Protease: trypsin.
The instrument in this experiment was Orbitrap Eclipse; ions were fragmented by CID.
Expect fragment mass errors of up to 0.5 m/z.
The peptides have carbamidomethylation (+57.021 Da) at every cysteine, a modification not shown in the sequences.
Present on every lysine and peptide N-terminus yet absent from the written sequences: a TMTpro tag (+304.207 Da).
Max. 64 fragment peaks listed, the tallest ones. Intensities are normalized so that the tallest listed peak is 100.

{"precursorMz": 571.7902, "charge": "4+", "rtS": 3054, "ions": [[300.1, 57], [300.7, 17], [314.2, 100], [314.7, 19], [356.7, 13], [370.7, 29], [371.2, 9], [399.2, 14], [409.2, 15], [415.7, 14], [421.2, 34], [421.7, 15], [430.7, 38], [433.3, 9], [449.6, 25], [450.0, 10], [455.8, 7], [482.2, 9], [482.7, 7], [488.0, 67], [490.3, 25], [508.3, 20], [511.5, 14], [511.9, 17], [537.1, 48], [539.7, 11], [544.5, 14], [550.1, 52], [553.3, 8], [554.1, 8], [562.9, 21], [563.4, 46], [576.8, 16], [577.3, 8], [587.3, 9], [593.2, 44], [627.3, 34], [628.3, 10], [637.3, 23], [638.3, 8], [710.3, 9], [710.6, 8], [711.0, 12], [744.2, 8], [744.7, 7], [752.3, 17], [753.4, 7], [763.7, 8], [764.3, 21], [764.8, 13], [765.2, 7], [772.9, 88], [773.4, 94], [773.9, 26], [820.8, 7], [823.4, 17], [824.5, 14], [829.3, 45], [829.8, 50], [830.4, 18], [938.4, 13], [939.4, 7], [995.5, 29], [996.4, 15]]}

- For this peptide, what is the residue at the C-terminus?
  Arginine (R)

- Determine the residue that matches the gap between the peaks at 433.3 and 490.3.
  The separation is 57.0, consistent with glycine (G) at residue mass 57.0.

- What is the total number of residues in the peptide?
  It has 18 residues.

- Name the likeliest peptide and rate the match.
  {"QGHIGIQNHGDADEVSFR": "99%"}

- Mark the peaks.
  b3²⁺ 314.2, b4²⁺ 370.7, b5²⁺ 399.2, y3 409.2, b9³⁺ 430.7, b1 433.3, b6²⁺ 455.8, b11³⁺ 488.0, b2 490.3, y4 508.3, b13³⁺ 550.1, y15³⁺ 553.3, b8²⁺ 576.8, b3 627.3, b3 M+1 628.3, y5 637.3, y5 M+1 638.3, y6 752.3, y6 M+1 753.4, y14²⁺ 772.9, y7 823.4, y15²⁺ 829.8, y8 938.4, y8 M+1 939.4, y9 995.5, y9 M+1 996.4